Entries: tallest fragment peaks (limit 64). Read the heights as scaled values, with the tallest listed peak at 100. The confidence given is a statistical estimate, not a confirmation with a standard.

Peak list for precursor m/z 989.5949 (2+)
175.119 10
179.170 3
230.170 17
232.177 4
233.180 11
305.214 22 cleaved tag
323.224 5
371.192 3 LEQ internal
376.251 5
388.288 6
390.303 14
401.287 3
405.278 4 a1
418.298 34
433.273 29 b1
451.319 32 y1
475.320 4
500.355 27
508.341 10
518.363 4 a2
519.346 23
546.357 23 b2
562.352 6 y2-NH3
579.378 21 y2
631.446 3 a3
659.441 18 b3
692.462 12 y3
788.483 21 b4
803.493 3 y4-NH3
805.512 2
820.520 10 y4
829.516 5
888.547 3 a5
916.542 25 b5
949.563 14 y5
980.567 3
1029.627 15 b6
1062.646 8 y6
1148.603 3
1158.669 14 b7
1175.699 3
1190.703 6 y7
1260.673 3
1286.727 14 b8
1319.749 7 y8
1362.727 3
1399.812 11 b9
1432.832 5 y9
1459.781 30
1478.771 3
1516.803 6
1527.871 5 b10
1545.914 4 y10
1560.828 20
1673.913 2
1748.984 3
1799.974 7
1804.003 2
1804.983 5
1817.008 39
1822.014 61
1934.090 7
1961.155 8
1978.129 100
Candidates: {"[TMTpro]-QLLEQIEQIQK[TMTpro]": 0.99}
PTMs: a TMTpro tag on the N-terminus and a TMTpro tag on K11
Chemical formula: C76[13C]14H154N18[15N]4O26
Error: -0.2 ppm
Explained intensity: 41%
Neutral mass: 1977.175 Da
Residues the ladder does not order: none

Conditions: The biological material was derived from Python bivittatus. The sample was digested using trypsin. Data were collected on Q Exactive HF-X. Processing: isotope clusters collapsed and converted to charge 1; other peaks left as measured.